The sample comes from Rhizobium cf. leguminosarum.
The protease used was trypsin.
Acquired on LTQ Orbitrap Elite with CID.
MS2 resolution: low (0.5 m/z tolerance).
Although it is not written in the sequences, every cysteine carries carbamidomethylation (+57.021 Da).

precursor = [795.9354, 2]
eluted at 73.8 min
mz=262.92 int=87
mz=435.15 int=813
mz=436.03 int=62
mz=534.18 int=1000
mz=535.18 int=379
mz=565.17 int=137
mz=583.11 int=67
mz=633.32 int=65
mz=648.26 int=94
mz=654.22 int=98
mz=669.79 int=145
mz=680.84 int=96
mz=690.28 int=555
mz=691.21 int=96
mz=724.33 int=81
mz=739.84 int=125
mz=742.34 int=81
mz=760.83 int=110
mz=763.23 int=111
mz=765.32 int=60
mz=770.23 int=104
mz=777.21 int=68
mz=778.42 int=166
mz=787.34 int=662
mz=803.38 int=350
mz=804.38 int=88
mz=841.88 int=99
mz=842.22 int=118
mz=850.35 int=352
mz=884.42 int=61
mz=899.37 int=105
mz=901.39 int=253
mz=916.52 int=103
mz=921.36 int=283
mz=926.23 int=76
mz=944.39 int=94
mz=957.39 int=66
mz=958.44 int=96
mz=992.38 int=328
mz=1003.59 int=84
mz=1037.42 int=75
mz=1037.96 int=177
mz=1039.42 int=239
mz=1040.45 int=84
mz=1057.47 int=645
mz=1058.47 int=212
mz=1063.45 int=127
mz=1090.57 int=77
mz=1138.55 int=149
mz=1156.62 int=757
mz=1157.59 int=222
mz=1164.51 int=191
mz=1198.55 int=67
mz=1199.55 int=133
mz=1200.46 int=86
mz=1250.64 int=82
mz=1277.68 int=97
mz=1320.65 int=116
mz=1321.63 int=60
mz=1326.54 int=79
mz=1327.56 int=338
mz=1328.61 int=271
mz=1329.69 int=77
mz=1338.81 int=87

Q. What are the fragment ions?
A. y3+ at 435.15, y3+ isotope at 436.03, y4+ at 534.18, y4+ isotope at 535.18, y5+ at 633.32, y6+ at 690.28, y6+ isotope at 691.21, y13++ at 739.84, b7-H2O+ at 770.23, p-H2O++ at 787.34, y7+ at 803.38, y7+ isotope at 804.38, b8-NH3+ at 884.42, b8+ at 901.39, y8+ at 916.52, b9+ at 958.44, y9+ at 1003.59, b10-H2O+ at 1039.42, b10+ at 1057.47, b10+ isotope at 1058.47, y10+ at 1090.57, b11-H2O+ at 1138.55, b11+ at 1156.62, b11+ isotope at 1157.59, y11+ at 1250.64

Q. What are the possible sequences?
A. IVQCSSILGVVPYR [99%]

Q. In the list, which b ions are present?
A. b8, b9, b10 and b11.